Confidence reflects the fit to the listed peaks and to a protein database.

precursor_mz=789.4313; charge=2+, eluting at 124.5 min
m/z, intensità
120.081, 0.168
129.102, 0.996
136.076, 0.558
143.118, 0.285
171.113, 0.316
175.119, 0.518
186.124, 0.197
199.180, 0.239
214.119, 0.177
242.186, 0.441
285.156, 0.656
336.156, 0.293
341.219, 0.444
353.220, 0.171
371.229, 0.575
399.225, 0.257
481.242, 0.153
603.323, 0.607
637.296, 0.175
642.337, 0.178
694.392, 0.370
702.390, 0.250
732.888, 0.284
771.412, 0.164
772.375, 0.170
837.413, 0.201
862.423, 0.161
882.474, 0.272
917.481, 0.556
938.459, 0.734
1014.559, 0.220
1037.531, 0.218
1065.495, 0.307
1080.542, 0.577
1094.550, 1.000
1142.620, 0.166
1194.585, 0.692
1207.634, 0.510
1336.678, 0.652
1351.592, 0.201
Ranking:
* LKEIGVTTVMTTER - confident, 99%
Mods: none | Elemental formula: C67H120N18O23S | Mass error: -0.9 ppm | Matched intensity: 38% | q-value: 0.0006 | Observed mass: 1576.848 Da | Order not shown by the fragments: T8-V9, M10-E13
Labelled peaks:
175.119 → y1
242.186 → b2
353.220 → b3-18
371.229 → b3
399.225 → internal EIGV
637.296 → y5
732.888 → y13^2+
837.413 → y7
938.459 → y8
1037.531 → y9
1094.550 → y10
1207.634 → y11
1336.678 → y12

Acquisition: Sample conditions: organism: Synechococcus; treatment: cyanophage infection. The protease used was trypsin. MS2 spectra: HCD, acquired on Q Exactive.